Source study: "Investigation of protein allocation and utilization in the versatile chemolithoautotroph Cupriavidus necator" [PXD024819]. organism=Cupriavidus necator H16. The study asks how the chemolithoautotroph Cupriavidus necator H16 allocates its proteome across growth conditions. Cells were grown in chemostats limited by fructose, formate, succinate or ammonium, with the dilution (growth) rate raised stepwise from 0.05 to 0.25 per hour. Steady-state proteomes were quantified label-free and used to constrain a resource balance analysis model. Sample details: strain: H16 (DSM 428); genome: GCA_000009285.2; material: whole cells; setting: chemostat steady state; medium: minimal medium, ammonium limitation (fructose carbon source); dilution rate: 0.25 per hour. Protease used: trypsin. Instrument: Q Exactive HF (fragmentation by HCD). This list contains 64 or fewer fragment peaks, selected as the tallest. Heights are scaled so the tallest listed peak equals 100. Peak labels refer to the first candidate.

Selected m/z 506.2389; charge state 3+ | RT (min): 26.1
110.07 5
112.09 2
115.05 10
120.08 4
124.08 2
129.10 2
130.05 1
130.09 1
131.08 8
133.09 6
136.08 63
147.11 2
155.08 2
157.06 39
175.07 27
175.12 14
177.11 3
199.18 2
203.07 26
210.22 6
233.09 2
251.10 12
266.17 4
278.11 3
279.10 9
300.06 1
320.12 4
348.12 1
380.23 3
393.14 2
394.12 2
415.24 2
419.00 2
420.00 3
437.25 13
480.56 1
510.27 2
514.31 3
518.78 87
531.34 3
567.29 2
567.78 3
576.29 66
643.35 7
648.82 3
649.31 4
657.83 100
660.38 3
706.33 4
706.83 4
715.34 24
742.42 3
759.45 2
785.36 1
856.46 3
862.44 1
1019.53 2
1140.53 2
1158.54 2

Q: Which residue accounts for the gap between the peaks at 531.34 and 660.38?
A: The gap comes to 129.04. The residue that fits is glutamate (E), residue mass 129.04.

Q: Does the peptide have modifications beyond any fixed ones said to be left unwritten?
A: Nope.

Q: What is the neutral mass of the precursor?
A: 1515.695 Da, the result of (m/z minus 1.00728) times 3.

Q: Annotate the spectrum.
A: y10^2 = 657.83 | y8^2 = 518.78 | y9^2 = 576.29 | immonium Y = 136.08 | a2 = 175.07 | b2 = 203.07 | y11^2 = 715.34 | y1 = 175.12 | y7^2 = 437.25 | int DY-28 = 251.10 | int DY = 279.10 | y5-17 = 643.35 | y11-18^2 M+1 = 706.83 | y11-18^2 = 706.33 | y10-17^2 = 649.31 | y4^2 = 266.17 | y4 = 531.34 | int YN = 278.11 | y4-17 = 514.31 | y9-17^2 = 567.78 | y6^2 = 380.23 | y6-17 = 742.42 | y5 = 660.38 | y7-17 = 856.46 | y10-18^2 = 648.82 | y3-17 = 415.24 | y8-17^2 = 510.27 | int DYN = 393.14 | int DYD = 394.12 | y9-18^2 = 567.29 | immonium R-17 = 112.09 | y8-17 = 1019.53 | y6 = 759.45 | b3-18 = 348.12

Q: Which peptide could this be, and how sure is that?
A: SDYDYNVEVTRR
Est. probability: 99%
Not ruled out: n/a

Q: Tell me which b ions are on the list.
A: b2.

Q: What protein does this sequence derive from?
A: Fructose-bisphosphate aldolase, chromosomal (cbbAC, Q59100), residues 116 to 127.

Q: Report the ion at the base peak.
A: m/z 657.83 is y10^2: the last 10 residues (YDYNVEVTRR), charge 2+.

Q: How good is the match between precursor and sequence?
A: Theoretical m/z = 506.2391, thus error = -0.3 ppm.